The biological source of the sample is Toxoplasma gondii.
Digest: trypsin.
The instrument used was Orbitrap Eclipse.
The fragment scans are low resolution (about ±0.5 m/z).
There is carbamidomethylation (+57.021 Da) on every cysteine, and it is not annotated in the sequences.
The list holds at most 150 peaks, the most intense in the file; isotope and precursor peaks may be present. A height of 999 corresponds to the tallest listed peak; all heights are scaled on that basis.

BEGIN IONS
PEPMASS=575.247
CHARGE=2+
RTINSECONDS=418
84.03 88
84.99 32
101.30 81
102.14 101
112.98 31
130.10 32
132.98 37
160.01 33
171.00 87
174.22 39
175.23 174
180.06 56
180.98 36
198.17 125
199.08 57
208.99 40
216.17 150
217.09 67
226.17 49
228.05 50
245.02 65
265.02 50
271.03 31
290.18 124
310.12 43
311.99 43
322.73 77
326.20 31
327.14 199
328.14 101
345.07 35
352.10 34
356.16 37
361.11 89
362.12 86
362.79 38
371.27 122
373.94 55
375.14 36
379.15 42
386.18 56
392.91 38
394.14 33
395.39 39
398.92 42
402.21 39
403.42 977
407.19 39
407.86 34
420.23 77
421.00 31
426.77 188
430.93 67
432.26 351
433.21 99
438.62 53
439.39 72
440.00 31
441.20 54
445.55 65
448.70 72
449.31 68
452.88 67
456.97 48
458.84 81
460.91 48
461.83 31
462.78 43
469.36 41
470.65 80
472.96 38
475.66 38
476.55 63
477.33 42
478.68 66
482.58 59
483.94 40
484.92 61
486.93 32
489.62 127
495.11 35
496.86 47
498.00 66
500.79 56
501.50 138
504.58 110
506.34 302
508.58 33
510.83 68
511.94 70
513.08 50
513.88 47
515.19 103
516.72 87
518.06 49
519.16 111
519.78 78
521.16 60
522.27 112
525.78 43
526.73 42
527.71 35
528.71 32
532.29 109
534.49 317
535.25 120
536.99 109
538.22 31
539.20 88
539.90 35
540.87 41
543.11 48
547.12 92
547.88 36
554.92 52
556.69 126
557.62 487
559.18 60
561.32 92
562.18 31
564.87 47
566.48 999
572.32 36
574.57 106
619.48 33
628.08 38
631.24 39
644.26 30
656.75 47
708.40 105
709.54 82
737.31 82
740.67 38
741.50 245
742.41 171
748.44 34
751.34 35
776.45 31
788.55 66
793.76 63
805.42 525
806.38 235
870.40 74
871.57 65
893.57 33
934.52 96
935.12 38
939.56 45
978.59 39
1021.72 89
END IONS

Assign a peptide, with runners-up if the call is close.
QSEPM[Oxidation]EAADR, probability 99%

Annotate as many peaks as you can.
ion	m/z
y1	175.23
y2	290.18
y3	361.11
y4	432.26
y5	561.32
y6	708.40
y7	805.42
y7++	403.42
y8	934.52
b2	216.17
b2-H2O	198.17
b3-H2O	327.14
precursor-H2O++	566.48
y4 13C	433.21
y5 13C	562.18
y7 13C	806.38

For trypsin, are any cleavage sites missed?
No, none.

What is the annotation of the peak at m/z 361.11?
m/z 361.11 is due to y3, that is, the last 3 residues (ADR), charge 1+.